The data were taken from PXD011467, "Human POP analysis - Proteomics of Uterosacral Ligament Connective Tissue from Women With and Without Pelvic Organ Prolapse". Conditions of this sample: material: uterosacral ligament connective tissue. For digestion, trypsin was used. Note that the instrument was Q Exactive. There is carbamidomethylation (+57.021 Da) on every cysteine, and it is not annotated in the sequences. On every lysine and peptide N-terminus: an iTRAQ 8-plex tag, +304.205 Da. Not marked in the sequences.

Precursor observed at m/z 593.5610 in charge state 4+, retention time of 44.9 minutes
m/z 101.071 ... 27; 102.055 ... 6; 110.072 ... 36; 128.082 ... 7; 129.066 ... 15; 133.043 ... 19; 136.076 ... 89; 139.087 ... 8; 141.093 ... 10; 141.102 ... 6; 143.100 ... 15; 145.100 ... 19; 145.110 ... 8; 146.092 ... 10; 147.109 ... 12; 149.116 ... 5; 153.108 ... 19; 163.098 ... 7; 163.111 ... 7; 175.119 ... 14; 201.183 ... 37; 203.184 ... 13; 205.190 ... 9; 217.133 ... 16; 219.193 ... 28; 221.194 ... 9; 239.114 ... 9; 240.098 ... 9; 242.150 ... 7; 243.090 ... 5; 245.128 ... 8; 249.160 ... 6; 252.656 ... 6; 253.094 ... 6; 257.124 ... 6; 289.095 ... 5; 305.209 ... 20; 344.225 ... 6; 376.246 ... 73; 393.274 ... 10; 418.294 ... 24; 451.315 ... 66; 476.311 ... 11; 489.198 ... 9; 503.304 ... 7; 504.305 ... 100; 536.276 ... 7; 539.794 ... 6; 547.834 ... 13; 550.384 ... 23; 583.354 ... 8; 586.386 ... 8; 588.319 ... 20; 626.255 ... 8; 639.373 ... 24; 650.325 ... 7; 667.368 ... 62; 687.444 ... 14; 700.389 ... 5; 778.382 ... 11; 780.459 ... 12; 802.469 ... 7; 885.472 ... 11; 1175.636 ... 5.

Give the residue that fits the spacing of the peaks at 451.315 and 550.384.
Between the peaks lies a gap of 99.069, matching valine (V), for which the residue mass is 99.068.

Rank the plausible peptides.
AQYLQQCPFEDHVK
Confidence in the match: almost certain, 99%

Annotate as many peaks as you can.
imm(Q): 101.071
imm(E): 102.055
imm(H): 110.072
imm(C(cam)): 133.043
imm(Y): 136.076
int. PF-CO: 217.133
int. LQ: 242.150
int. PF: 245.128
int. DH: 253.094
int. QQ: 257.124
int. QC: 289.095
intact tag: 305.209
y3^2+: 344.225
b1: 376.246
y1: 451.315
a2: 476.311
int. PFED: 489.198
b2: 504.305
y6^2+: 539.794
y2: 550.384
y7^2+: 588.319
int. PFEDH: 626.255
a3: 639.373
b3: 667.368
y3: 687.444
b4: 780.459
y4: 802.469
y7: 1175.636